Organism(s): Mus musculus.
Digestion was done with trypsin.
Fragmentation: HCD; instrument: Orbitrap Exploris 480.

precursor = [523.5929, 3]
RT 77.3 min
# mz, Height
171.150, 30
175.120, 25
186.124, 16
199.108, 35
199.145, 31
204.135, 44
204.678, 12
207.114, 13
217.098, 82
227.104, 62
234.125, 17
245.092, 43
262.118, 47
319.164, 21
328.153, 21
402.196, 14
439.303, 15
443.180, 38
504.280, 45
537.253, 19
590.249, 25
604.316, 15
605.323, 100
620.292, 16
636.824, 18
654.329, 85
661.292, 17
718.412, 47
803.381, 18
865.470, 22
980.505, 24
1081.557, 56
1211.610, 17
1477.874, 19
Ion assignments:
204.135: y2
319.164: y3
504.280: y5
605.323: y6
718.412: y7
865.470: y8
980.505: y9
1081.557: y10
654.329: y12++
262.118: b2
186.124: y2-H2O
245.092: b2-NH3
234.125: a2
199.108: int PE-CO
227.104: int PE
328.153: int PET
443.180: int PETD
590.249: int PETDF
ID: FNPETDFLTGKDGK
Conf.: near certain, 99%
Molecular formula: C70H105N17O24
Mass error: +3.2 ppm
Intensity explained: 67%
Backbone bonds with an ion: 9 of 13
Source protein: Aconitate hydratase, mitochondrial (Aco2, Q99KI0)
Protein's organism: Mus musculus
Order taken from the database: F1-N2, P3-E4, G10-K11, G13-K14